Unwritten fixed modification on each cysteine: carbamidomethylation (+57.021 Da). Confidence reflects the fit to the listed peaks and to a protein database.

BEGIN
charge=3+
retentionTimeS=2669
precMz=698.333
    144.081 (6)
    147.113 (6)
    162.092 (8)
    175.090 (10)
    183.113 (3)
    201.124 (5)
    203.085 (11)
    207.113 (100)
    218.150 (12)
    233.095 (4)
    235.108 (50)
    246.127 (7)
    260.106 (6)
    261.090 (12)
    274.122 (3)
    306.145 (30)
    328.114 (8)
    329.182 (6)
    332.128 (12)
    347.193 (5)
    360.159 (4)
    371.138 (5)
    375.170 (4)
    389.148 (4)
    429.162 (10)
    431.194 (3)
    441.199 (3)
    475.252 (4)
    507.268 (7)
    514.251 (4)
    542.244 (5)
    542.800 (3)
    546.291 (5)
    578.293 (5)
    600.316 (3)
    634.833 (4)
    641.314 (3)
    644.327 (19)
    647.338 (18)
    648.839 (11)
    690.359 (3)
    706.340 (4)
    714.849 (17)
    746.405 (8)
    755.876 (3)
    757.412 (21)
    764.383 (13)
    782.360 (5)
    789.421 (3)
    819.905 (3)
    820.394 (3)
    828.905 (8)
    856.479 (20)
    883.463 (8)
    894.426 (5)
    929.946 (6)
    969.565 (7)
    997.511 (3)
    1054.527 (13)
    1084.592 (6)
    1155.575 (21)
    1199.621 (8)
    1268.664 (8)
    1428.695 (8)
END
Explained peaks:
y1+ +K 147.113
y2+ +A 218.150
y3+ +E 347.193
y4+ +Q 475.252
y5+ +A 546.291
y6+ +T 647.338
y7+ +V 746.405
y8+ +H 883.463
y9+ +N 997.511
y10+ +G 1054.527
y11+ +T 1155.575
y11++ 578.293
y12+ +L 1268.664
y12++ 634.833
y13+ +C 1428.695
y13++ 714.849
y14++ +V 764.383
y15++ +E 828.905
y16++ +M 894.426
y17++ +A 929.946
b2+ +SF 235.108
b3+ +A 306.145
y2-NH3+ 201.124
y3-H2O+ 329.182
y13-NH3++ 706.340
y14-NH3++ 755.876
y15-H2O++ 819.905
y15-NH3++ 820.394
a2+ 207.113
internal AM-CO 175.090
internal AM 203.085
internal ME-CO 233.095
internal CL-CO 246.127
internal VC 260.106
internal ME 261.090
internal CL 274.122
internal AME 332.128
internal MEV 360.159
internal EVC-H2O 371.138
internal CLT 375.170
internal EVC 389.148
internal AMEV 431.194
Leading candidate: SFAMEVCLTGNHVTAQEAK
Assignment confidence: 0.99
Modifications: only the fixed ones
Molecular formula: C88H141N25O30S2
Monoisotopic mass: 2091.9718 Da
Cleavages seen: 17 of 18
Neutral mass: 2091.977 Da

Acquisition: Digestion: trypsin. These are HCD spectra.